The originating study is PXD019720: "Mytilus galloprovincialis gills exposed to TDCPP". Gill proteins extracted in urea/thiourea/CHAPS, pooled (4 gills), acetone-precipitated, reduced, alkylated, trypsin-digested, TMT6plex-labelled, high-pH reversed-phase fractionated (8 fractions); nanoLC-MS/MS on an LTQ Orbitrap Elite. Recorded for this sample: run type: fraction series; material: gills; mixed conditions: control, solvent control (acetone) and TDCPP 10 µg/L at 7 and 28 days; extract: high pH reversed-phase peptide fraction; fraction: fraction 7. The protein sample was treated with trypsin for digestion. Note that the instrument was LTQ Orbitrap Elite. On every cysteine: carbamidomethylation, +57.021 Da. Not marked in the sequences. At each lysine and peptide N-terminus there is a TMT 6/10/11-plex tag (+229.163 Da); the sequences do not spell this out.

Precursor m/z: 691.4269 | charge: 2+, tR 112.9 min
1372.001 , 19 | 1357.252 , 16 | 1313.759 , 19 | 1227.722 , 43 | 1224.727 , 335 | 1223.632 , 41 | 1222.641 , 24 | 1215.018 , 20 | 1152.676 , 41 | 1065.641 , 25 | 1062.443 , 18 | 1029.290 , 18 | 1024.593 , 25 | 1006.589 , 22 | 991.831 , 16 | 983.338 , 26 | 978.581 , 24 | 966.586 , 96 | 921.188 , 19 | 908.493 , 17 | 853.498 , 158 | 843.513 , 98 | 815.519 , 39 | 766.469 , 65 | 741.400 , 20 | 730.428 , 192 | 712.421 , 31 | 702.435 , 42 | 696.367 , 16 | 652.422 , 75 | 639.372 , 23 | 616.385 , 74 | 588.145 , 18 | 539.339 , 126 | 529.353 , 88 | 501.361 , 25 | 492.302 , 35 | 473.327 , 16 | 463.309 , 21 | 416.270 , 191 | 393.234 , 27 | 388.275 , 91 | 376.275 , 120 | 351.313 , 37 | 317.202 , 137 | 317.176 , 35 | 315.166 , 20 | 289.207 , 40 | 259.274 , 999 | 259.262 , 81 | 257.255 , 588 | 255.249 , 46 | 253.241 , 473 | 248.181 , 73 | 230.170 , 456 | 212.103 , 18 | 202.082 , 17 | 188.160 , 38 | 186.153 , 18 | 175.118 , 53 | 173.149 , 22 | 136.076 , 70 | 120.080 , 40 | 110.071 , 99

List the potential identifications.
SVISNIYK, probability 99%

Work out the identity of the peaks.
y1 (376.275); y2 (539.339); y3 (652.422); y4 (766.469); y5 (853.498); y6 (966.586); y7 (1065.641); b1 (317.202); b2 (416.270); b3 (529.353); b4 (616.385); b5 (730.428); b6 (843.513); b5-H2O (712.421); a1 (289.207); a2 (388.275); a3 (501.361); a5 (702.435); a6 (815.519); internal-ISN (315.166); Imm-Y (136.076); cleaved tag (230.170)

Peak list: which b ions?
b1, b2, b3, b4, b5 and b6.

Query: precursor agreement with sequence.
The theoretical m/z is 691.4264, which gives an error of +0.7 ppm.